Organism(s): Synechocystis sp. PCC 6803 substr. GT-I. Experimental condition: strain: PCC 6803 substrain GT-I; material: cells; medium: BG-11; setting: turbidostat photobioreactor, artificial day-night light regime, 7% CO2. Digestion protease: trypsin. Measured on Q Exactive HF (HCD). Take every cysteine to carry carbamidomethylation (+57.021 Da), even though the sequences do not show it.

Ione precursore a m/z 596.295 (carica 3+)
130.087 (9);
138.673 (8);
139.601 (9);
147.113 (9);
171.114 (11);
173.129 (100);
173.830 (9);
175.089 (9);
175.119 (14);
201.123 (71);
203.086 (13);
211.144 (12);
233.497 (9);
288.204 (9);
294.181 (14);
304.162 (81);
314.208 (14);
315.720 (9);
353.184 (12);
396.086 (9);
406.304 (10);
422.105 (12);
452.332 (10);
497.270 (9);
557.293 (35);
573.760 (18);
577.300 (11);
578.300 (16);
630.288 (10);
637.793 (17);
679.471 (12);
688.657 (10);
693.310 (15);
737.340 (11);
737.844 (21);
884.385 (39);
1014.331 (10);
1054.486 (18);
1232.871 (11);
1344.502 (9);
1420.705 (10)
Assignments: y_1 (175.119), y_2 (304.162), y_8 (884.385), y_10 (1054.486), y_12 2+ (637.793), y_14 2+ (737.340), b_2 (201.123), b_3 (314.208), y_13-NH3 2+ (693.310), a_2 (173.129), int. GI (171.114)
Best hit: SLLAQGYGIGAEHAN(deam)ER (90%)
Share of listed intensity explained: 52% | Backbone bonds with an ion: 7 of 16 | Protein's organism: Synechocystis sp. | Precursor neutral mass: 1785.863 Da | Order not shown by the fragments: S1-L2, A4-Q5, G6-Y7, G8-I9, G10-N15